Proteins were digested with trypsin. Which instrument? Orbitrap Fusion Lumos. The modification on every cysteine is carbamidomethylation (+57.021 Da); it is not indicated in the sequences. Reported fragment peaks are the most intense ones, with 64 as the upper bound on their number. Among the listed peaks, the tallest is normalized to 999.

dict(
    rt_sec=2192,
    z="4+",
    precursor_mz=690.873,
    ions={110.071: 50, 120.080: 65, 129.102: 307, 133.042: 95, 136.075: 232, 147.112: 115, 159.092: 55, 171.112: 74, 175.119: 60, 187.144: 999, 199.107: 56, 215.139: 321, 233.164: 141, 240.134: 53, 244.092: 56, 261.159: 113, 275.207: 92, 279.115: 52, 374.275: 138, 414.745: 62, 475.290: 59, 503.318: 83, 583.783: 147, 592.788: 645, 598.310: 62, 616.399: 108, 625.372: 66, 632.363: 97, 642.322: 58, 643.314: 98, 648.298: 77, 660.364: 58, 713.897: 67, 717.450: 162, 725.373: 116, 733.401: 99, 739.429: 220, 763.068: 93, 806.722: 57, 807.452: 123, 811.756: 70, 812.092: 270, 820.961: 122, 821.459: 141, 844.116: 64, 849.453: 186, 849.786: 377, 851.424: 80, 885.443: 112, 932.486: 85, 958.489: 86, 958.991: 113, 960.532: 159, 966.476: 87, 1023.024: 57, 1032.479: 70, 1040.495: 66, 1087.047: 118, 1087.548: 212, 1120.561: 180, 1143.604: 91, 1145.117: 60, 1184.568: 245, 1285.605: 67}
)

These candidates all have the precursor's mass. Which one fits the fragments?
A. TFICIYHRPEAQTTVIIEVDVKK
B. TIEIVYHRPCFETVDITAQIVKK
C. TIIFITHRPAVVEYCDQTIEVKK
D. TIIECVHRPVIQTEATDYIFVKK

Answer: C (TIIFITHRPAVVEYCDQTIEVKK).

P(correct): 99%
Peak identities: imm H at 110.07 | imm F at 120.08 | y1-H2O at 129.10 | imm C(cam) at 133.04 | imm Y at 136.08 | y1 at 147.11 | internal AV at 171.11 | a2 at 187.14 | b2 at 215.14 | internal IF-CO at 233.16 | internal DQ at 244.09 | internal IF at 261.16 | y2 at 275.21 | y3 at 374.28 | y7-NH3++ at 414.75 | b4 at 475.29 | y4 at 503.32 | y5 at 616.40 | b11++ at 625.37 | y10++ at 642.32 | y6 at 717.45 | b13++ at 739.43 | y20+++ at 811.76 | b14++ at 820.96 | b14++ isotope at 821.46 | y21+++ at 849.45 | y21+++ isotope at 849.79 | b16++ at 958.49 | y16-H2O++ at 958.99 | y8 at 960.53 | y18++ at 1087.05 | y18++ isotope at 1087.55 | y9 at 1120.56 | y19++ at 1143.60